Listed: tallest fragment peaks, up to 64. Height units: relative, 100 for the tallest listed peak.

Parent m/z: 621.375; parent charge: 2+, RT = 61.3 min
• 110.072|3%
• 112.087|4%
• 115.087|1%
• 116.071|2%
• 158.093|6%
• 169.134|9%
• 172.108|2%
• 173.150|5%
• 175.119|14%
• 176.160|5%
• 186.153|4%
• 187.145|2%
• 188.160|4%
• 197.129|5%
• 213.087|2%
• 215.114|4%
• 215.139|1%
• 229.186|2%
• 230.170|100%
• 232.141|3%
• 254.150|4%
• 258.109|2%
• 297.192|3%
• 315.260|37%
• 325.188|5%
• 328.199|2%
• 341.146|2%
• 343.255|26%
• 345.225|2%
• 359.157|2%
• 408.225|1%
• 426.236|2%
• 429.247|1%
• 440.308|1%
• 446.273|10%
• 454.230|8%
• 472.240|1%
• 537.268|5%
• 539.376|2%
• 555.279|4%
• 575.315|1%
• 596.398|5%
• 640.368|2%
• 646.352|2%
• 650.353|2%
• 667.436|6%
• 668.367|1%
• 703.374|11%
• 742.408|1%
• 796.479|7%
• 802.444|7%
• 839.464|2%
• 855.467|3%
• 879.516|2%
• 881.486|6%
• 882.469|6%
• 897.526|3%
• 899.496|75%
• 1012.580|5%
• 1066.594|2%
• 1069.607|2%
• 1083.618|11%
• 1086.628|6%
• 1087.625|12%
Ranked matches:
* (+229.16)-IPVGAETLGR, probability 0.99
Chemical formula: C52[13C]4H97N14[15N]O16
Monoisotopic mass: 1240.7342 Da
Explained intensity: 81%
Bond coverage: 9 of 9
Measured neutral mass: 1240.735 Da
Residues the ladder does not order: none
Fragment matches: y1 (175.119), y2 (232.141), y3 (345.225), y4 (446.273), y5 (575.315), y6 (646.352), y7 (703.374), y8 (802.444), y9 (899.496), b1 (343.255), b2 (440.308), b3 (539.376), b4 (596.398), b5 (667.436), b6 (796.479), b7 (897.526), y1-NH3 (158.093), y2-NH3 (215.114), y3-NH3 (328.199), y4-NH3 (429.247), y9-H2O (881.486), y9-NH3 (882.469), b7-H2O (879.516), a1 (315.260), int PV-CO (169.134), int TL-CO (187.145), int PV (197.129), int TL (215.139), int PVG (254.150), int GAE (258.109), int PVGA (325.188), int GAET (359.157), int PVGAE (454.230), int PVGAET (555.279), imm(R-NH3) (112.087), tag ion (230.170)

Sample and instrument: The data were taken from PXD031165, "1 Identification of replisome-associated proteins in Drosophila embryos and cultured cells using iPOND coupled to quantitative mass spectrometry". The specimen is from Drosophila melanogaster. EdU pulse (about 10 min) or thymidine chase (30 min), formaldehyde fixation, click biotinylation, streptavidin capture; trypsin digestion, TMT10plex labelling, MudPIT LC-MS/MS on Exploris 480 (embryos) or Q Exactive HF (S2 cells), Proteome Discoverer search results. Sample details: extract: iPOND streptavidin pull-down of EdU-labelled nascent chromatin; multiplexed conditions: EdU pulse and thymidine chase replicates. enzyme=trypsin. The data were collected using HCD fragmentation.